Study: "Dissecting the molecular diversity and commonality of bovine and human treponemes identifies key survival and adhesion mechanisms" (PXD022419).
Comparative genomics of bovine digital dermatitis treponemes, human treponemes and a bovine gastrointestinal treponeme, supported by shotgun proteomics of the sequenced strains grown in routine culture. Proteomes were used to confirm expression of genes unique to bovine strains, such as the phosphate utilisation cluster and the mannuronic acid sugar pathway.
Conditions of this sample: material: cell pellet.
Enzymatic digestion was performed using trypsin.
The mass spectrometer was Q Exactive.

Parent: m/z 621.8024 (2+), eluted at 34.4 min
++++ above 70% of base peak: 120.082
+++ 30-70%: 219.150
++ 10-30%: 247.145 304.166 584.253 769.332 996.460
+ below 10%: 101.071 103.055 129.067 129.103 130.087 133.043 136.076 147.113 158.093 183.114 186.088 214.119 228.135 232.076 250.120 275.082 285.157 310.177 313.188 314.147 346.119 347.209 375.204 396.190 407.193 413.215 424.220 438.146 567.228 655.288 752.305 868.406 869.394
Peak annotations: 147.113 -> y1, 310.177 -> y2, 424.220 -> y3, 584.253 -> y4, 655.288 -> y5, 769.332 -> y6, 868.406 -> y7, 996.460 -> y9, 247.145 -> b2, 304.166 -> b3, 375.204 -> b4, 129.103 -> y1-H2O, 130.087 -> y1-NH3, 407.193 -> y3-NH3, 567.228 -> y4-NH3, 752.305 -> y6-NH3, 219.150 -> a2, 347.209 -> a4, 101.071 -> internal GA-CO, 129.067 -> internal GA, 158.093 -> internal NA-CO, 186.088 -> internal NA, 214.119 -> internal VN, 228.135 -> internal VGA, 232.076 -> internal AC(cam), 275.082 -> internal C(cam)N, 285.157 -> internal AVN, 346.119 -> internal NAC(cam), 438.146 -> internal C(cam)NY, 120.082 -> imm F, 133.043 -> imm C(cam), 136.076 -> imm Y
Peptide call: FVGAVNAC(cam)NYK
Posterior probability: 0.99
Modified residues: carbamidomethylation on C8 | Chemical formula: C55H83N15O16S | Monoisotopic mass: 1241.5863 Da | Precursor error: +3.2 ppm | Matched intensity: 95% | Bond coverage: 9 of 10 | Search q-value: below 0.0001 | Source protein: Flavodoxin (FUT82_06030, A0A0B7GVF8) | Observed mass: 1241.590 Da | Order not shown by the fragments: F1-V2